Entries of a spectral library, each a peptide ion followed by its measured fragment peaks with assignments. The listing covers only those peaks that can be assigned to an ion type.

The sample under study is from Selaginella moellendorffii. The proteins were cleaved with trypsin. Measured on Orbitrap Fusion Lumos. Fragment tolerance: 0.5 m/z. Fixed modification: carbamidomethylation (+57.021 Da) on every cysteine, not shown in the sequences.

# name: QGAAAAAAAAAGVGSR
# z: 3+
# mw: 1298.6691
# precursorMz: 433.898
262.20 ; intensité 10.61 = y2
319.30 ; intensité 12.54 = y3
413.20 ; intensité 60.06 = b11^2
416.13 ; intensité 100.00 = y10^2
475.35 ; intensité 46.22 = y5
491.41 ; intensité 35.30 = b13^2
557.82 ; intensité 14.72 = y14^2
563.44 ; intensité 9.69 = b15^2
586.52 ; intensité 6.98 = y15^2
Estimated probability: 0.99

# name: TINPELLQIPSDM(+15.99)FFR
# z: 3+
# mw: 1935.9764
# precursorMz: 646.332
455.41 ; intensité 12.19 = b8^2
458.39 ; intensité 98.86 = y7^2
512.02 ; intensité 29.13 = b9^2
515.02 ; intensité 13.30 = y8^2
579.15 ; intensité 12.85 = y9^2
635.64 ; intensité 22.05 = y10^2
668.61 ; intensité 10.59 = b6
763.52 ; intensité 9.33 = b7-H2O
781.61 ; intensité 7.72 = b7
805.34 ; intensité 17.58 = y13^2
808.73 ; intensité 10.13 = b14^2
818.57 ; intensité 6.14 = y6
862.22 ; intensité 33.58 = y14^2
909.67 ; intensité 54.25 = b8
910.72 ; intensité 13.18 = b8+i
915.58 ; intensité 100.00 = y7
916.67 ; intensité 27.20 = y7+i
1022.83 ; intensité 28.06 = b9
1023.86 ; intensité 7.48 = b9+i
Estimated probability: 0.99